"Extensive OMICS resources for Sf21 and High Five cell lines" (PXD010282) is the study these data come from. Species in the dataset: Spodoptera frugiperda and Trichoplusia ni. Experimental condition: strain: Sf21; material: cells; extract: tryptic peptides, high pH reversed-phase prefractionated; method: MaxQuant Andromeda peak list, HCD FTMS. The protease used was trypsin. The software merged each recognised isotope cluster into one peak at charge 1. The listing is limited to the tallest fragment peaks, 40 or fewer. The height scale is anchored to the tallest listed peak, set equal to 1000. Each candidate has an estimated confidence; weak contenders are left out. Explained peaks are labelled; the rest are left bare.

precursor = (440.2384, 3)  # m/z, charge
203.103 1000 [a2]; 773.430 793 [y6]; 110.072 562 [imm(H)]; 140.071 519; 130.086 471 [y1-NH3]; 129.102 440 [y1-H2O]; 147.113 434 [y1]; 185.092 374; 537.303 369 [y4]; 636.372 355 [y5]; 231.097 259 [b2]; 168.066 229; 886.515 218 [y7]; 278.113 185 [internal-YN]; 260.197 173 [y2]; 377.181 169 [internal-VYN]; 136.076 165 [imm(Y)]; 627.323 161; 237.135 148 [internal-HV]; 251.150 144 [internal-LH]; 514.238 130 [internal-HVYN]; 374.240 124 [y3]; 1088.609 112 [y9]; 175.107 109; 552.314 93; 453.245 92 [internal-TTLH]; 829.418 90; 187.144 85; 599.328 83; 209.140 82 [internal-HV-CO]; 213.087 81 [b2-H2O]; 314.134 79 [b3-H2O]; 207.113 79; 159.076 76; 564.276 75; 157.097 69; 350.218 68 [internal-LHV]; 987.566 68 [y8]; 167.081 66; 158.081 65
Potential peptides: {"TETTLHVYNIK": 0.99}
PTMs: none
Elemental formula: C59H95N15O19
Theoretical neutral mass: 1317.6929 Da
Mass error: +0.4 ppm
Explained intensity: 76%
Precursor neutral mass: 1317.693 Da
Order not shown by the fragments: T1-E2